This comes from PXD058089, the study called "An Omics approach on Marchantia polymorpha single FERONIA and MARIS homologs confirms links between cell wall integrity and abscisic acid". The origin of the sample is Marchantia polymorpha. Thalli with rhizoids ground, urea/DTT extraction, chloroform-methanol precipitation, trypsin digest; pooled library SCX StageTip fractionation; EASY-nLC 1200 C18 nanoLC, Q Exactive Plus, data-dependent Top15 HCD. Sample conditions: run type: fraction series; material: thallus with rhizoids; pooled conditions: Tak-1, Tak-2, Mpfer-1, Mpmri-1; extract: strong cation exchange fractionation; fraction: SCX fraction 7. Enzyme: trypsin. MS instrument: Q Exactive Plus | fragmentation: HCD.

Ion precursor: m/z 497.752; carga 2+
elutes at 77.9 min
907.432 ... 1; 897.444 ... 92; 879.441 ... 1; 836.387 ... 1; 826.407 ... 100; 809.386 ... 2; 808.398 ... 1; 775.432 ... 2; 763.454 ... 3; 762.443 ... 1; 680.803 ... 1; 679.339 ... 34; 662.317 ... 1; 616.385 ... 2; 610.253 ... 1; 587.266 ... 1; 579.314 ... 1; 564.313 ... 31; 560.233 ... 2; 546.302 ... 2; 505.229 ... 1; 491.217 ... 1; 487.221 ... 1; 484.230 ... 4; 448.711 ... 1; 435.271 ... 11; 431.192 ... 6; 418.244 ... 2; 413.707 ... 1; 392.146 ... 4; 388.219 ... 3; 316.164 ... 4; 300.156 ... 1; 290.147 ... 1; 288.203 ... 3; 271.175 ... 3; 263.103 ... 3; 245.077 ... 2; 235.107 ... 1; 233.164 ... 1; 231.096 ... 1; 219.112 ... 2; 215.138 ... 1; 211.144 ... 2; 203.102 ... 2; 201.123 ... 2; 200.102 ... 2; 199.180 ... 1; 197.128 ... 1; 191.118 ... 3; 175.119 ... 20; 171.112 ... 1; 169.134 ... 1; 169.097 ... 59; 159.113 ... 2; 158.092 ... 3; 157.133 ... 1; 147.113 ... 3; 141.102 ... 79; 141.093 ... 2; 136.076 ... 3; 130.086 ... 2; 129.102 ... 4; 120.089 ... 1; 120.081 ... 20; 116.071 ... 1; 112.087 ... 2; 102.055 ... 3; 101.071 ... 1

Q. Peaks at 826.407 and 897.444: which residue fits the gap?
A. Gap 71.037: alanine (A), residue mass 71.037.

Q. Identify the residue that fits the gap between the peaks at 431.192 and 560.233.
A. Difference 129.041, in line with glutamate (E) (residue mass 129.043).

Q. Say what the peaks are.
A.
mz,ion
175.119,y(1) +R
288.203,y(2) +L
435.271,y(3) +F
564.313,y(4) +E
679.339,y(5) +D
826.407,y(6) +F
413.707,y(6)^2+
897.444,y(7) +A
169.097,b(2) +PA
316.164,b(3) +F
431.192,b(4) +D
560.233,b(5) +E
158.092,y(1)-NH3
271.175,y(2)-NH3
418.244,y(3)-NH3
546.302,y(4)-H2O
662.317,y(5)-NH3
808.398,y(6)-H2O
809.386,y(6)-NH3
879.441,y(7)-H2O
141.102,a(2)
191.118,AF-CO internal
219.112,AF internal
235.107,FD-CO internal
245.077,DE internal
263.103,FD internal
392.146,FDE internal
505.229,DEFL internal
102.055,Imm-E
112.087,Imm-R-NH3
120.081,Imm-F

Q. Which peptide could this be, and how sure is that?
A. PAFDEFLR
Certainty: 99%

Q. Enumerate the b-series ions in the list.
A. b2, b3, b4 and b5.

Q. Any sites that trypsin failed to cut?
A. Zero.